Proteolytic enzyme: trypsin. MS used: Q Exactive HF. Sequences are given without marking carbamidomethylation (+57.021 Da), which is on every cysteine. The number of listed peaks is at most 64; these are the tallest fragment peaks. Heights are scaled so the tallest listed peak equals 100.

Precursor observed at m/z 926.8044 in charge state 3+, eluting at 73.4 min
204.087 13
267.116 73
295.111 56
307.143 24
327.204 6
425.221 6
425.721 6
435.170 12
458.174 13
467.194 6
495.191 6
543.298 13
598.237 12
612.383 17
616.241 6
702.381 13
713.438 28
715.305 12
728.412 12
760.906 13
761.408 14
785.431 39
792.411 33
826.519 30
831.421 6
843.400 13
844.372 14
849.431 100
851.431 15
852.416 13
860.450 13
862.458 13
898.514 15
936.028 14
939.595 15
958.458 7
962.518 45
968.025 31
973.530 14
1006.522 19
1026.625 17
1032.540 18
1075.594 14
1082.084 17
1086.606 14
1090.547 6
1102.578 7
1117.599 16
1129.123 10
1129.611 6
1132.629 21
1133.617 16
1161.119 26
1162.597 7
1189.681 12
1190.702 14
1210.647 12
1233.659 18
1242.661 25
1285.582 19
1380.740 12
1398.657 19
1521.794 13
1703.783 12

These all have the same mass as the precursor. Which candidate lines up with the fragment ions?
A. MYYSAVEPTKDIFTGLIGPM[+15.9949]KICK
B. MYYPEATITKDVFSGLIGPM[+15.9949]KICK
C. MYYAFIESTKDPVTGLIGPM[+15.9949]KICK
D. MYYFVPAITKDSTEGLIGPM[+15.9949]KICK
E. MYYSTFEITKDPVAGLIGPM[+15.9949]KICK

The answer is A.

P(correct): 99%
Fragment ions: [(849.431, "y7"), (267.116, "a2"), (295.111, "b2"), (962.518, "y8"), (785.431, "y7-CH4SO"), (792.411, "y6"), (968.025, "y17^2"), (1161.119, "y21^2"), (1242.661, "y22^2"), (307.143, "y2"), (1132.629, "y10"), (1398.657, "b12"), (1285.582, "b11"), (1233.659, "y11"), (1032.540, "y18^2"), (1082.084, "y19^2"), (1117.599, "y20^2"), (898.514, "y8-CH4SO"), (1075.594, "y9"), (936.028, "y17-CH4SO^2"), (702.381, "internal PTKDIF"), (458.174, "b3"), (860.450, "y15-NH3^2"), (843.400, "b15-H2O^2"), (852.416, "b15^2"), (1703.783, "b15"), (715.305, "b6"), (1380.740, "y12"), (728.412, "y6-CH4SO"), (1210.647, "y22-CH4SO^2"), (598.237, "b5-H2O"), (1129.123, "y21-CH4SO^2"), (616.241, "b5"), (425.721, "y7^2 M+1"), (425.221, "y7^2"), (327.204, "internal PTK")]